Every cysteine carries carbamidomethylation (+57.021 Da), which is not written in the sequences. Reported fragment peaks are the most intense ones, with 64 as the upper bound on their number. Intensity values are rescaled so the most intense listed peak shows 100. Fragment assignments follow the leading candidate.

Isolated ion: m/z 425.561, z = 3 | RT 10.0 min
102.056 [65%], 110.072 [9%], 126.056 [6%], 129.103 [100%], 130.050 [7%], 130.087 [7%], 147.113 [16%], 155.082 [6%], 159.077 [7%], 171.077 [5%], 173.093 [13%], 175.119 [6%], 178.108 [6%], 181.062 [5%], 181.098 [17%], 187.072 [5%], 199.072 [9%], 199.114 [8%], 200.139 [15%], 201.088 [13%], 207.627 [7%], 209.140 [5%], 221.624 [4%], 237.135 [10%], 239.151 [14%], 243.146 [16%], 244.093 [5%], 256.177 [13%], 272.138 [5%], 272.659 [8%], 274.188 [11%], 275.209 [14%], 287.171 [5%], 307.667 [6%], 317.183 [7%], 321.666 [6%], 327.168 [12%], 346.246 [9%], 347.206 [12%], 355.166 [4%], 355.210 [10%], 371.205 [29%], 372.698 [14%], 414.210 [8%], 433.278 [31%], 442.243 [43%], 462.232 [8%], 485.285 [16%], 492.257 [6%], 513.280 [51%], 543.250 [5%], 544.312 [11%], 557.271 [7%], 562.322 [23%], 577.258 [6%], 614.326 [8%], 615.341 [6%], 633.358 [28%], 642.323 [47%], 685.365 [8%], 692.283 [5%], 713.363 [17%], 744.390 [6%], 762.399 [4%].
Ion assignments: y_1 +K 147.113, y_2 +K 275.209, y_3 +A 346.246, y_4 +S 433.278, y_5 +E 562.322, y_6 +A 633.358, y_6^2 317.183, y_7 +E 762.399, b_2 +VR 256.177, b_3 +D 371.205, b_4 +A 442.243, b_4^2 221.624, b_5 +A 513.280, b_6 +E 642.323, b_6^2 321.666, b_7 +A 713.363, y_1-H2O 129.103, y_1-NH3 130.087, y_5-H2O 544.312, y_5-H2O^2 272.659, y_7-H2O 744.390, y_7-H2O^2 372.698, b_2-NH3 239.151, a_5 485.285, a_6 614.326, a_7 685.365, int SA 159.077, int AE-CO 173.093, int DA 187.072, int AK 200.139, int AE 201.088, int RD 272.138, int SAK 287.171, int RDAA 414.210, imm E 102.056
Assignment: VRDAAEAESAKK
Assignment confidence: 99%
Modifications: none
Theoretical neutral mass: 1273.6626 Da
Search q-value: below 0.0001
Measured neutral mass: 1273.661 Da
Order not fixed by the main ion series: V1-R2
Another precursor seems to contribute: HVATTADDDATR, charge 3, m/z 424.86; its peaks: y_1 175.119, b_2 237.135, y_3 347.206, y_4 462.232, y_5 577.258, y_6 692.283

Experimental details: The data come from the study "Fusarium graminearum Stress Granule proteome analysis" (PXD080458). The sample derives from Fusarium graminearum. Sample details: extract: stress granule-enriched fraction. Enzyme: trypsin. These spectra were measured on Q Exactive.